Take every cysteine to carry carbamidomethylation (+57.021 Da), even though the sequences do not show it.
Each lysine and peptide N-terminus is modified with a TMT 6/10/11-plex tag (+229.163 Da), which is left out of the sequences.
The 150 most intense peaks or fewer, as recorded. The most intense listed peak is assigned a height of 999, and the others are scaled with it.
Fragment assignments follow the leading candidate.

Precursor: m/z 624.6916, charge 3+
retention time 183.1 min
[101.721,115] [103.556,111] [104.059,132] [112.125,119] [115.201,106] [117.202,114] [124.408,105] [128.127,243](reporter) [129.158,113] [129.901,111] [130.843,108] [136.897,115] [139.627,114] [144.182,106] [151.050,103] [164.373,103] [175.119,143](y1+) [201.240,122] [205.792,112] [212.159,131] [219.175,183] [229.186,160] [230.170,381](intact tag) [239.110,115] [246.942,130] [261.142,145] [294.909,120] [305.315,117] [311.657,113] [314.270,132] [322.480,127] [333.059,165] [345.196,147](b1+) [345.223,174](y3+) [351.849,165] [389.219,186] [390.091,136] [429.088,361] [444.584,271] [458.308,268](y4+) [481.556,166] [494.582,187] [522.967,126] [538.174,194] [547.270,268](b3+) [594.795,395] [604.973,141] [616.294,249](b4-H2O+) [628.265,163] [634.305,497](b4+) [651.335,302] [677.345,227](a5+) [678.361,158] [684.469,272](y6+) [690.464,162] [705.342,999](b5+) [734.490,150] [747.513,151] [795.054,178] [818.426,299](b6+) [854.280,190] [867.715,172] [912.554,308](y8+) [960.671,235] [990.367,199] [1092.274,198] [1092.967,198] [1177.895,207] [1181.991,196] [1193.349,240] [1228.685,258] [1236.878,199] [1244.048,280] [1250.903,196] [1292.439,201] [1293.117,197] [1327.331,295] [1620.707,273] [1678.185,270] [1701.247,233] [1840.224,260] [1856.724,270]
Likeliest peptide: N(+0.98)AMSALAANNLLLGLR
Conf.: 99%
Modifications: deamidation on N1 | Elemental formula: C78[13C]4H143N22[15N]O24S | Calculated monoisotopic mass: 1871.0502 Da | Intensity explained: 27% | Species: Cyprinodon variegatus | Precursor neutral mass: 1871.053 Da | Order taken from the database: A2-M3, G14-L15

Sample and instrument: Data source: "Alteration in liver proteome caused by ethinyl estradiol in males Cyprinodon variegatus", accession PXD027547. The sample under study is from Cyprinodon variegatus. The study asks how the synthetic estrogen ethinyl estradiol changes the liver proteome of adult male sheepshead minnow. Fish were exposed to 100 ng/L ethinyl estradiol or a DMSO solvent control for 7 days. Five pools per treatment, each of three fish, were labelled in one TMT10-plex set and split into 8 fractions. Conditions of this sample: run type: fraction series; material: liver; sex: male; TMT mix: 5 ethinyl estradiol 100 ng/L pools and 5 solvent control (DMSO) pools; time: 7 days exposure. Enzyme used for proteolysis: trypsin. The spectra were recorded on LTQ Orbitrap Elite.